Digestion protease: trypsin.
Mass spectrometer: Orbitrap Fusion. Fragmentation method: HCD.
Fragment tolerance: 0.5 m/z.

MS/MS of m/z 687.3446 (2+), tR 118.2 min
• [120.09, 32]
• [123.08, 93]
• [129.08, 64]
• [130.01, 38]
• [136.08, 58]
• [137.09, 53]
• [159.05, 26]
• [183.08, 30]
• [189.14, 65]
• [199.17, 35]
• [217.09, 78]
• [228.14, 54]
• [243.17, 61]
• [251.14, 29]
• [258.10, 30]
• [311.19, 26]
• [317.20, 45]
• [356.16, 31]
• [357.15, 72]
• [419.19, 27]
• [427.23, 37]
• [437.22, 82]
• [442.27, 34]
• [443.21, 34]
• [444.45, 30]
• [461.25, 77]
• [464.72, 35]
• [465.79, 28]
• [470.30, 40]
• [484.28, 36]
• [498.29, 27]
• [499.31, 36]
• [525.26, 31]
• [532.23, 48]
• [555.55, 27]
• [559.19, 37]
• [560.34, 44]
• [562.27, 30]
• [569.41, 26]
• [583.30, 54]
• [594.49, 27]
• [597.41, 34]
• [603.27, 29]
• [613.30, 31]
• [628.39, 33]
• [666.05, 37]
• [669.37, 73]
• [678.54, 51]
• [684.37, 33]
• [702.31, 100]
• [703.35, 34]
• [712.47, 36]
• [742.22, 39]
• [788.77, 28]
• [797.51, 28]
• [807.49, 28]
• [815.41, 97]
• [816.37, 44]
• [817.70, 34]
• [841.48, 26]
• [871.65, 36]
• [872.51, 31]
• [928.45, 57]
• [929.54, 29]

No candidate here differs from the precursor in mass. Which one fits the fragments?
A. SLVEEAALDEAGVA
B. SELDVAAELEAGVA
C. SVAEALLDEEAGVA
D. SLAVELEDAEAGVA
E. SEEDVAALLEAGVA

Option E: SEEDVAALLEAGVA. Matching b and y ions: 4 for A, 7 for B, 5 for C, 5 for D and 9 for E.

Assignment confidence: confident, 99%
Ions assigned: {"189.14": "y2+ or a2+", "217.09": "b2+", "228.14": "y3-H2O+", "317.20": "y4+", "461.25": "b4+", "559.19": "y6+", "560.34": "b5+", "603.27": "a6+", "613.30": "b6-H2O+", "678.54": "precursor-H2O++", "702.31": "b7+", "703.35": "b7+ iso1", "815.41": "b8+", "816.37": "b8+ iso1", "928.45": "b9+", "929.54": "b9+ iso1"}